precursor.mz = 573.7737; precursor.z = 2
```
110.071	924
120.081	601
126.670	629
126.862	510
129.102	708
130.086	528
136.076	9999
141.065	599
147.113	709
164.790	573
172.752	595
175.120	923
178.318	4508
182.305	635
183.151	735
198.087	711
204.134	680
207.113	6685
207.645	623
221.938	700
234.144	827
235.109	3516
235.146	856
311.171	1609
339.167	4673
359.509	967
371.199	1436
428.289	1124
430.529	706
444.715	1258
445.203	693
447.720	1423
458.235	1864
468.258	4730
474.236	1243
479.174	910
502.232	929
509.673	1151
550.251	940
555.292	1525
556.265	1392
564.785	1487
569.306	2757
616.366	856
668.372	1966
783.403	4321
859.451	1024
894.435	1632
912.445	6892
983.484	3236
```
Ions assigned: y1 +K (147.113); y2 +S (234.144); y3 +H (371.199); y4 +P (468.258); y5 +T (569.306); y6 +V (668.372); y7 +D (783.403); y8 +E (912.445); y9 +A (983.484); b2 +YA (235.109); b4 +ED (479.174); y1-H2O (129.102); y1-NH3 (130.086); y8-H2O (894.435); y8-H2O++ (447.720); a2 (207.113); imm(H) (110.071); imm(Y) (136.076)
Peptide candidates:
- YAEDVTPHSK, 99%
Modifications: none; Chemical formula: C50H75N13O18; Explained intensity: 59%; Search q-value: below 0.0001; Peptide ends: one end was not made by the enzyme; Order not shown by the fragments: none

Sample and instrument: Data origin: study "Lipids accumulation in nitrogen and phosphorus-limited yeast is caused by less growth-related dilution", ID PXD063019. The study's record names Yarrowia lipolytica and Rhodotorula toruloides. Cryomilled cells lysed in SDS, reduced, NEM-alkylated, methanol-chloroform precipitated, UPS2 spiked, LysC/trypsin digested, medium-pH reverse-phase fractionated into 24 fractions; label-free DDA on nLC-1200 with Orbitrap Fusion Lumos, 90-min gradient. Experimental condition: strain: IFO0880; material: cells; method: label-free data-dependent acquisition, Orbitrap Fusion Lumos. The protease here was trypsin. Fragmentation type: HCD.